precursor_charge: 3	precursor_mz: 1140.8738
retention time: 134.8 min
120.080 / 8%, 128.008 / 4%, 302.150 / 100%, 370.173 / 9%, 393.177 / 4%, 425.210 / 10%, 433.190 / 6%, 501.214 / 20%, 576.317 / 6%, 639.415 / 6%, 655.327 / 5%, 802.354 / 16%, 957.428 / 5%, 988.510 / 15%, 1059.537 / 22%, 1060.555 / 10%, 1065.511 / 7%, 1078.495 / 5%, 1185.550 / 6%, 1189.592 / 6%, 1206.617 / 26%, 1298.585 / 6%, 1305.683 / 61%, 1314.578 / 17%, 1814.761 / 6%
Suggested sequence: KIGYNPDTVAFVPISGWNGDNMLEPSANMPW
Posterior probability: 90%
Modifications: none; Elemental formula: C155H226N38O46S2; Theoretical neutral mass: 3419.5955 Da; Bond coverage: 8 of 30; Peptide ends: one end was not made by the enzyme; Residues the ladder does not order: K1-N5, P6-V9, P13-E24, P25-N28, P30-W31
Marked peaks: 120.080 F immonium; 302.150 y2; 370.173 int(PSAN); 433.190 y3; 501.214 int(PSANM); 576.317 b5; 802.354 y7; 988.510 b9; 1059.537 b10; 1189.592 b11-17; 1206.617 b11; 1305.683 b12

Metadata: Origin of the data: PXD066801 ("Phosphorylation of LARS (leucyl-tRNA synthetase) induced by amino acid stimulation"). Species: Homo sapiens. Sample details: strain: HEK293T; material: cells; genotype: overexpression of FLAG-tagged LARS; extract: anti-FLAG affinity purification, in-gel digest of LARS band. enzyme=trypsin. Which instrument? Orbitrap Eclipse.